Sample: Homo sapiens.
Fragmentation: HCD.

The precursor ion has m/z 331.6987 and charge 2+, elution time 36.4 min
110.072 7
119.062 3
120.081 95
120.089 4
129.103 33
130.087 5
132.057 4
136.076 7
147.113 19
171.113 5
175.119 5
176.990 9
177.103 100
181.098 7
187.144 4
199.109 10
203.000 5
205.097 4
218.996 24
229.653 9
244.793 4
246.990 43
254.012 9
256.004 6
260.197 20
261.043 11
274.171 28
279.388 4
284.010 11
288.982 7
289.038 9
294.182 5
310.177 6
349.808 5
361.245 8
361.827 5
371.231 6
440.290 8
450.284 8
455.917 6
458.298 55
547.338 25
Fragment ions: 147.113 = y1, 260.197 = y2, 361.245 = y3, 458.298 = y4, 229.653 = y4 2+, 205.097 = b2, 129.103 = y1-H2O, 130.087 = y1-NH3, 440.290 = y4-H2O, 294.182 = y5-H2O 2+, 177.103 = a2, 171.113 = internal-PT-CO, 181.098 = internal-PT-H2O, 199.109 = internal-PT, 120.081 = Imm-F
Suggested sequence: GFPTIK
Assignment confidence: moderate, 75%
Lower-ranked matches: GFPTLK - very weak, 15%
I/L variants: identical fragment masses.